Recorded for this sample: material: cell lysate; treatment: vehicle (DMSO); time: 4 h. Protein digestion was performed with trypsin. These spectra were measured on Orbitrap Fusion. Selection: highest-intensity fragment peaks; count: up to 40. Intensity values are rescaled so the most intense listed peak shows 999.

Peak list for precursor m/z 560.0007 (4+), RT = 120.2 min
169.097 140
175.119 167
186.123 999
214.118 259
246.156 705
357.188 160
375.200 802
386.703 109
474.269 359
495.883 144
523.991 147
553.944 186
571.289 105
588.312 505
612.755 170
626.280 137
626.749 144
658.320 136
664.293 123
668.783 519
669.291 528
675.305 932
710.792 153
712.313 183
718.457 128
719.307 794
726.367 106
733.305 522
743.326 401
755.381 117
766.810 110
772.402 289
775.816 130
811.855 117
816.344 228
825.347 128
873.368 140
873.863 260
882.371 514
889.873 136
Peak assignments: 175.12 = y1 | 186.12 = a2 | 214.12 = b2 | 246.16 = y2 | 357.19 = y3-H2O | 375.20 = y3 | 386.70 = y7++ | 474.27 = y4 | 571.29 = y5-NH3 | 588.31 = y5 | 658.32 = y6-NH3 | 743.33 = y13++ | 755.38 = y7-NH3 | 772.40 = y7
Sequence: NVFDYLPTAYNEPSNVEAR + a calcium ion in place of two protons (+37.947 Da) (site open)
Chance of being right: 0.40
Next best: n/a
Observed mass: 2235.974 Da